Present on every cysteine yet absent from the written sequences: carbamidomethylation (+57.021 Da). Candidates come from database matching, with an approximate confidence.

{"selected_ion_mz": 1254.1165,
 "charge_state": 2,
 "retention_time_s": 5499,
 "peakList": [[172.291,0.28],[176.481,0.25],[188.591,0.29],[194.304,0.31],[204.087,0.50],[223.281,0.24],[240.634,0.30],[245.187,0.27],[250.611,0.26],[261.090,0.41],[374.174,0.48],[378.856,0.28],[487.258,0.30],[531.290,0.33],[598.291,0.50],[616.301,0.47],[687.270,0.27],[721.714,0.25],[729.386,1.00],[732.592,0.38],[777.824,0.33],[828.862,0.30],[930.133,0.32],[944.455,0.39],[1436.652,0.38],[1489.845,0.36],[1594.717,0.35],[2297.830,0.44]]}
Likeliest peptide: EMIIELIAGTANYGSGGGGGQGQAQK
Posterior probability: 90%
PTMs: none | Calculated mass: 2506.2122 Da | Bond coverage: 9 of 25 | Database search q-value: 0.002 | Precursor neutral mass: 2506.218 Da | Residues the ladder does not order: E1-M2, I7-A8, G9-T10, A11-S15, G16-Q21, G22-K26
Identified fragments:
mz,ion
531.290,y5
944.455,y11
1436.652,y16
1594.717,y18
261.090,b2
374.174,b3
487.258,b4
616.301,b5
729.386,b6
598.291,b5-H2O

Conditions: Digested with trypsin. MS/MS acquired on Q Exactive.